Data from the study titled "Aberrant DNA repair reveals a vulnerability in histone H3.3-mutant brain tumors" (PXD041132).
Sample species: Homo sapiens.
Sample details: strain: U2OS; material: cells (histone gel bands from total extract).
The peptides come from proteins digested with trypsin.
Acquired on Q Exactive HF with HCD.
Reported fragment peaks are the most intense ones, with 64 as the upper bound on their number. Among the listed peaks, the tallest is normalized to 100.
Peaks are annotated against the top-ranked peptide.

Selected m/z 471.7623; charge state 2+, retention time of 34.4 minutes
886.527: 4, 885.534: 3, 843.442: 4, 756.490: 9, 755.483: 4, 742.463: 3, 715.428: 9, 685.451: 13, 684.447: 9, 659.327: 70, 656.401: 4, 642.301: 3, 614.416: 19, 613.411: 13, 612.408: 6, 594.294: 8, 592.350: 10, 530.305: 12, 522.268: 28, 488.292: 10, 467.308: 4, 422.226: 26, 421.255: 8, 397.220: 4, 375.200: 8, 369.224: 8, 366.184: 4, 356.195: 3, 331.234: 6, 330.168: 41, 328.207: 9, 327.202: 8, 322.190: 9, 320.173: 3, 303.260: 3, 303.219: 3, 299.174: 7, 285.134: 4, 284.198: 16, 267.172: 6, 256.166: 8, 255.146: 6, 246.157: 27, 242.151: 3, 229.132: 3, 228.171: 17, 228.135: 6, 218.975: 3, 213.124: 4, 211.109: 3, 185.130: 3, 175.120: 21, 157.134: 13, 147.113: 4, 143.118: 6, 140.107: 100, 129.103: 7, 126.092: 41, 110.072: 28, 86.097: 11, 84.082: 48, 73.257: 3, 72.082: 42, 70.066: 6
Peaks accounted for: {"y1": 175.120, "y2": 246.157, "y3": 375.200, "y4": 522.268, "y5": 659.327, "y5++": 330.168, "y6": 843.442, "y6++": 422.226, "b2": 284.198, "b3": 421.255, "y2-NH3": 229.132, "y5-NH3": 642.301, "b2-NH3": 267.172, "V immonium": 72.082, "H immonium": 110.072}
Top candidate: VK[+56.0262]HFEAR - 0.90
Chemical formula: C43H67N13O11; Monoisotopic mass: 941.5083 Da; Mass error: +1.9 ppm; Explained intensity: 40%; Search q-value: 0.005; From protein: Delta(24)-sterol reductase (DHCR24, Q15392); Protein positions: 445-451; Organism: Homo sapiens; Neutral mass: 941.510 Da; Residues whose order the peaks leave open: none